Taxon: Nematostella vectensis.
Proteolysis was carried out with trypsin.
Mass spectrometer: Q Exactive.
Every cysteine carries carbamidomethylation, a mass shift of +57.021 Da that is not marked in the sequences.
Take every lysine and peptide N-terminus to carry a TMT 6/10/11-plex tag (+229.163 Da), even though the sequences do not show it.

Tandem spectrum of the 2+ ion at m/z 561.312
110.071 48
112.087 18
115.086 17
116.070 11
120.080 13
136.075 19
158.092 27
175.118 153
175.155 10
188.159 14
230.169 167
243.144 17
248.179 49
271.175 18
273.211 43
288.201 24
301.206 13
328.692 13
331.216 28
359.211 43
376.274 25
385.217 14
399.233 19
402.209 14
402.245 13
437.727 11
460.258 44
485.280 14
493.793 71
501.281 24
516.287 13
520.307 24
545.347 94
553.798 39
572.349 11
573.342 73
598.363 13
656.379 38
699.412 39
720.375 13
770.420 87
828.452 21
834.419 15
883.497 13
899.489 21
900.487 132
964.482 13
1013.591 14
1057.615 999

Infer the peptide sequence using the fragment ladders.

The 2+ precursor at m/z 561.312 corresponds to a neutral mass of 1120.609 Da.

y ladder, read from the C-terminal end, beginning with water plus a proton (19.018):
y1 175.118: +156.100 = R
y2 288.201: +113.083 = L/I
y3 402.245: +114.044 = N
Subtracting the last y ion from MH+: 719.37 = a gap (residues unknown)

Reading the b ions from the N-terminus, with a proton (1.007) as the start:
b1 359.211: +358.204 = E with the terminal +229.16
b2 460.258: +101.047 = T
b3 573.342: +113.084 = L/I
b4 720.375: +147.033 = M(+15.99)
b5 834.419: +114.044 = N
Last b ion to MH+ minus water: 269.19 = a gap that could be L/I + R

matched_peptide = ETIM(ox)NIR; calculated_mass = 1120.611 Da. These steps cannot tell L from I.

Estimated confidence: 99%
Ion assignments: 175.12 y1 | 288.20 y2 | 402.25 y3 | 359.21 b1 | 460.26 b2 | 573.34 b3 | 720.38 b4 | 834.42 b5 | 158.09 y1-NH3 | 271.18 y2-NH3 | 385.22 y3-NH3 | 485.28 y4-CH4SO | 598.36 y5-CH4SO | 699.41 y6-CH4SO | 656.38 b4-CH4SO | 770.42 b5-CH4SO | 331.22 a1 | 545.35 a3 | 112.09 imm(R-NH3) | 230.17 cleaved tag